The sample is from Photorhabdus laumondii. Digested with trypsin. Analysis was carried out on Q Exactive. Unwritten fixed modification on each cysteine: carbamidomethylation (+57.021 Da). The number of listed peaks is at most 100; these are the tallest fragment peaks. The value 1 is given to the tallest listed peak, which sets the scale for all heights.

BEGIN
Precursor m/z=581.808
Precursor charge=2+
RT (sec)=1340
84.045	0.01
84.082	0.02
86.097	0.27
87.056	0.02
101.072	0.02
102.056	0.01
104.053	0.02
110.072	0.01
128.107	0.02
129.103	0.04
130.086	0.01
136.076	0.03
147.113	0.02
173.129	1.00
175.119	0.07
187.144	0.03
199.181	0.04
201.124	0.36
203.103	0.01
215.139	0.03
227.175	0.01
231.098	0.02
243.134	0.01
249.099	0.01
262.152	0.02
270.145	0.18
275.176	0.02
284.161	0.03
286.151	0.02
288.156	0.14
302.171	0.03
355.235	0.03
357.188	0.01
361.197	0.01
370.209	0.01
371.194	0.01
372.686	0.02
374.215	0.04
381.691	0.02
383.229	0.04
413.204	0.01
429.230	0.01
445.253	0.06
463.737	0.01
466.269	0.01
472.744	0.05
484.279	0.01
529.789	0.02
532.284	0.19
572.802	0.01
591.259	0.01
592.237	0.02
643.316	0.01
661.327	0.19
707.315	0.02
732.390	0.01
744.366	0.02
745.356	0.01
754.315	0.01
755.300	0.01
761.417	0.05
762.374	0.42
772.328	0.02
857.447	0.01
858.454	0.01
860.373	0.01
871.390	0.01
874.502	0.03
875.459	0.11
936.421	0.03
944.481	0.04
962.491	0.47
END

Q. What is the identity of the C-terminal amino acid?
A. Arginine, R.

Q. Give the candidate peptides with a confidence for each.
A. SISLTESAAQR [almost certain, 99%]

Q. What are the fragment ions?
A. y1 = 175.12 | y3 = 374.22 | y4 = 445.25 | y5 = 532.28 | y6 = 661.33 | y7 = 762.37 | y7++ = 381.69 | y8 = 875.46 | y9 = 962.49 | b2 = 201.12 | b3 = 288.16 | y2-NH3 = 286.15 | y3-NH3 = 357.19 | y6-H2O = 643.32 | y7-H2O = 744.37 | y7-H2O++ = 372.69 | y8-H2O = 857.45 | y8-H2O++ = 429.23 | y9-H2O = 944.48 | y9-H2O++ = 472.74 | b3-H2O = 270.15 | b4-H2O = 383.23 | b5-H2O = 484.28 | a2 = 173.13 | precursor-H2O++ = 572.80 | internal LT-CO = 187.14 | internal TE-CO = 203.10 | internal LT = 215.14 | internal TE = 231.10 | internal SLT-H2O = 284.16 | internal SLT = 302.17 | imm E-H2O = 84.05 | imm L/I = 86.10 | imm Q = 101.07 | imm E = 102.06

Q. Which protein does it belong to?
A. Iron-binding protein IscA (iscA, Q7N226), residues 2 to 12.

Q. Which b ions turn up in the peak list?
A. b2 and b3.

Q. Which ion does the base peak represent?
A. At m/z 173.129: a2, corresponding to the first 2 residues (SI), charge 1+, minus CO.